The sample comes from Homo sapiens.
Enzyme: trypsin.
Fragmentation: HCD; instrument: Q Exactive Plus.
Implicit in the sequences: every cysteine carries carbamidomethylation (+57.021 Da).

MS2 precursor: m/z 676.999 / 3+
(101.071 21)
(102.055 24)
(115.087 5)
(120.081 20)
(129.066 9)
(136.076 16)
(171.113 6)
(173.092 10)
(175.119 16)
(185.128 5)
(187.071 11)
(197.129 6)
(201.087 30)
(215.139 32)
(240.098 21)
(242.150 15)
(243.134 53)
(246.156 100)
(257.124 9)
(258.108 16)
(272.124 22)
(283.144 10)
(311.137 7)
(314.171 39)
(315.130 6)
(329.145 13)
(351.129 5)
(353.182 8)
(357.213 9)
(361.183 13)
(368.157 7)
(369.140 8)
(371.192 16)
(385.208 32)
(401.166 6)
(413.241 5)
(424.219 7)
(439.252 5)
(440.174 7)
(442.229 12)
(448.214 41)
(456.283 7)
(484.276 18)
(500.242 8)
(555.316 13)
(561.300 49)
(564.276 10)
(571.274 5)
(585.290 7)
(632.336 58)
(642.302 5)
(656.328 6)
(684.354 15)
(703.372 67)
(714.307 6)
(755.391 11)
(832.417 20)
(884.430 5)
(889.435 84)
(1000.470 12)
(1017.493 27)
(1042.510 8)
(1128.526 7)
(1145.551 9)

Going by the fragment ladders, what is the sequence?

Precursor m/z 676.999, charge 3+, neutral mass 2027.975 Da.

y ladder, read from the C-terminal end, beginning with water plus a proton (19.018):
y1 175.119: +156.101 = R
y2 246.156: +71.037 = A
y3 361.183: +115.027 = D
y4 448.214: +87.031 = S
y5 561.300: +113.086 = L/I
y6 632.336: +71.036 = A
y7 703.372: +71.036 = A
y8 832.417: +129.045 = E
y9 889.435: +57.018 = G
y10 1017.493: +128.058 = Q
y11 1145.551: +128.058 = Q
MH+ exceeds the last y ion by 883.43, corresponding to a gap, left open

The b series is read from the N-terminus and starts from a proton (1.007):
b2 243.134: +242.127 = a gap that fits E + L/I, or K + N (order open)
b3 314.171: +71.037 = A
b4 385.208: +71.037 = A
b5 484.276: +99.068 = V
b6 555.316: +71.040 = A
b7 684.354: +129.038 = E
b8 755.391: +71.037 = A
b9 884.430: +129.039 = E

Combined: {242.127}AAVAEAEQQGEAALSDAR. These steps give only the mass of each gap. Read L as L or I.

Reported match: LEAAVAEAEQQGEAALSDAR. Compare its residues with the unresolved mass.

- LE: calculated 242.127, observed 242.127
Whole peptide: calculated 2027.976 Da, measured 2027.975.

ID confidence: high
Peak labels: y1+ +R (175.119), y2+ +A (246.156), y3+ +D (361.183), y4+ +S (448.214), y5+ +L (561.300), y6+ +A (632.336), y7+ +A (703.372), y8+ +E (832.417), y9+ +G (889.435), y10+ +Q (1017.493), y11+ +Q (1145.551), b2+ +LE (243.134), b3+ +A (314.171), b4+ +A (385.208), b5+ +V (484.276), b6+ +A (555.316), b7+ +E (684.354), b8+ +A (755.391), b9+ +E (884.430), y10-NH3+ (1000.470), y10-H2O++ (500.242), y11-NH3+ (1128.526), y11-H2O++ (564.276), a2+ (215.139), a4+ (357.213), a5+ (456.283), int(AV) (171.113), int(EA-CO) (173.092), int(AL) (185.128), int(GE) (187.071), int(EA) (201.087), int(EQ-H2O) (240.098), int(AAV) (242.150), int(QQ) (257.124), int(EQ) (258.108), int(EAA) (272.124), int(AEQ-H2O) (311.137), int(QGE) (315.130), int(AEQ) (329.145), int(EAAV) (371.192), int(AEAE) (401.166), imm(Q) (101.071), imm(E) (102.055)